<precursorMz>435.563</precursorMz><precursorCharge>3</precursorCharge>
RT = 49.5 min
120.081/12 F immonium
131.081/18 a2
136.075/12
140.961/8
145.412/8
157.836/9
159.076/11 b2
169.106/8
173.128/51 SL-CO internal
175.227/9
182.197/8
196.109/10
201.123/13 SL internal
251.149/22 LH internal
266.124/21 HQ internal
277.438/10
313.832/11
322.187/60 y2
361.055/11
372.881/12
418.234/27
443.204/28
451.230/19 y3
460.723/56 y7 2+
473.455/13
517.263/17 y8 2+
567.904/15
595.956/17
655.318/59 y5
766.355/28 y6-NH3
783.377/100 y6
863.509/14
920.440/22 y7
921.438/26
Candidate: ASLLHQGFEFR
ID confidence: 99%
Mods: none
Calculated monoisotopic mass: 1303.6673 Da
Intensity explained: 67%
Bonds covered: 7 of 10
Protein: Iron-sulfur cluster assembly protein IscA (THSYN_24035, A0A2K8UHF2)
Position in protein: 82-92

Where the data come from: In terms of species, the sample is from Candidatus Thiodictyon syntrophicum str. Cad16. Purple sulfur bacterium str. Cad16T cultures were incubated in dialysis bags in the Lake Cadagno chemocline for three months. Samples were taken during day (light) and night (dark) to compare the proteome by label-free quantitative proteomics. Recorded for this sample: strain: Cad16T; genome: GCA_002813775.1; material: cells from in situ dialysis bag culture; medium: autotrophic Pfennig's medium II; setting: Lake Cadagno chemocline, in situ. The protease used was trypsin. Run on Q Exactive, fragmented with HCD.